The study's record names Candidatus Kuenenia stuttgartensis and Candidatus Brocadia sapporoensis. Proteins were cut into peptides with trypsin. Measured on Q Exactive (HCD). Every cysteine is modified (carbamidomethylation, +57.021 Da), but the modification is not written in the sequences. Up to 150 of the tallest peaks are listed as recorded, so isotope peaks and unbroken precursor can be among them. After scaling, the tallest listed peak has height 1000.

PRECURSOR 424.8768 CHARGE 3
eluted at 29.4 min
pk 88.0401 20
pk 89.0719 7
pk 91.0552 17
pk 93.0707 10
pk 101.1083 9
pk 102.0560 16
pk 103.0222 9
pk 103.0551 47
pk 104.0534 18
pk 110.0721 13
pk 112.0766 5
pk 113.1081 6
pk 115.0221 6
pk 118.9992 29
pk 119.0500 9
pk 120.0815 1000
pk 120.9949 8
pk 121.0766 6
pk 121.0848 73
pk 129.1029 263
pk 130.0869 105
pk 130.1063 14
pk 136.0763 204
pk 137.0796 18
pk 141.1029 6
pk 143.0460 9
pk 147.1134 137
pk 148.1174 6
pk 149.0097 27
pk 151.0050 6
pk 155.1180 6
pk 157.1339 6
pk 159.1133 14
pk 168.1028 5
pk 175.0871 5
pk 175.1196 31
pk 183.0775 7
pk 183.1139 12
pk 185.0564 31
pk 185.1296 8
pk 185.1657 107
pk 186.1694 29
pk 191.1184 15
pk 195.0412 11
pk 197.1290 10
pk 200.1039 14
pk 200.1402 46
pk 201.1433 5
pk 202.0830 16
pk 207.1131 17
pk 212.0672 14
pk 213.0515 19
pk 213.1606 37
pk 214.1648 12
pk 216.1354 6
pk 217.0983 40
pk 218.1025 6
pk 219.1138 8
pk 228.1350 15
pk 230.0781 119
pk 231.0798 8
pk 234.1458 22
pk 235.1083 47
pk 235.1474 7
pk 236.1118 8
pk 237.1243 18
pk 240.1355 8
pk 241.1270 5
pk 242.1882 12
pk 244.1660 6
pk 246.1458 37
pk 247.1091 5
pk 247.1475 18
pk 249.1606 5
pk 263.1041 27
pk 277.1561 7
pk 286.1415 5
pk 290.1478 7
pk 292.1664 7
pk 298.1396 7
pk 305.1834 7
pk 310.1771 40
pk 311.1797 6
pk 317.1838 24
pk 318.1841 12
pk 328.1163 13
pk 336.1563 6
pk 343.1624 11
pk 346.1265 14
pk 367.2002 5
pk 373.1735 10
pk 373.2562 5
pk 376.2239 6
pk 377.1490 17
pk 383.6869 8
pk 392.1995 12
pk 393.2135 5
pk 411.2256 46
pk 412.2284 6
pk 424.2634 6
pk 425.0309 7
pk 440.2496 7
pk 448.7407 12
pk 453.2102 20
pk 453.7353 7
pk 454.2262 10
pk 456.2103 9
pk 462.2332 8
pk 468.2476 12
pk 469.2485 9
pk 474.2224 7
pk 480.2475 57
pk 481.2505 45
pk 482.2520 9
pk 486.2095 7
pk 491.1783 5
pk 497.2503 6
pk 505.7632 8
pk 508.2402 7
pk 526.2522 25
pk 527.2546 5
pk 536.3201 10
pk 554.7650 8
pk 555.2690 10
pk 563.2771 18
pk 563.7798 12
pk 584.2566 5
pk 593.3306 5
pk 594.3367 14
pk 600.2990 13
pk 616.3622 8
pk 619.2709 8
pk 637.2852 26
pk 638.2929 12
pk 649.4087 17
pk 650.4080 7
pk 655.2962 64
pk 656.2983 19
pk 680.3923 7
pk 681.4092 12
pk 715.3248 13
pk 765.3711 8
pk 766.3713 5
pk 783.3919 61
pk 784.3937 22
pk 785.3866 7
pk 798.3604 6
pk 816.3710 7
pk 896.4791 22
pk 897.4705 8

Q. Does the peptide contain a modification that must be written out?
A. No modification to report.

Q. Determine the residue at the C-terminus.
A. K, lysine.

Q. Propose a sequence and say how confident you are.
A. FDNLKEDTYK (confident)

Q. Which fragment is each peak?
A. 88.0401 (imm(D)), 101.1083 (imm(K)), 102.0560 (imm(E)), 120.0815 (imm(F)), 121.0848 (imm(F) isotope), 129.1029 (y_1-H2O), 130.0869 (y_1-NH3), 130.1063 (y_1-H2O isotope), 136.0763 (imm(Y)), 137.0796 (imm(Y) isotope), 147.1134 (y_1), 148.1174 (y_1 isotope), 200.1402 (int. NL-CO), 201.1433 (int. NL-CO isotope), 202.0830 (int. DN-CO), 228.1350 (int. NL), 230.0781 (int. DN), 231.0798 (int. DN isotope), 235.1083 (a_2), 236.1118 (a_2 isotope), 242.1882 (int. LK), 263.1041 (b_2), 292.1664 (y_2-H2O), 310.1771 (y_2), 311.1797 (y_2 isotope), 328.1163 (int. EDT-H2O), 343.1624 (int. DNL), 346.1265 (int. EDT), 373.1735 (int. KED), 377.1490 (b_3), 383.6869 (y_6-NH3++), 392.1995 (y_6++), 393.2135 (y_3-H2O), 411.2256 (y_3), 412.2284 (y_3 isotope), 448.7407 (y_7++), 474.2224 (int. KEDT), 497.2503 (y_8-NH3++), 505.7632 (y_8++), 508.2402 (y_4-H2O), 526.2522 (y_4), 527.2546 (y_4 isotope), 554.7650 (y_9-NH3++), 555.2690 (y_9-NH3++ isotope), 563.2771 (y_9++), 563.7798 (y_9++ isotope), 637.2852 (y_5-H2O), 638.2929 (y_5-H2O isotope), 655.2962 (y_5), 656.2983 (y_5 isotope), 783.3919 (y_6), 784.3937 (y_6 isotope), 896.4791 (y_7)

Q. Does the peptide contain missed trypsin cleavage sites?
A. It contains 1, located after K5.

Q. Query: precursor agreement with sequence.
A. Calculated m/z 424.8751 implies an error of +4.1 ppm.

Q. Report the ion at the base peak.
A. The ion observed at m/z 120.0815 is imm(F). It represents the immonium ion of phenylalanine.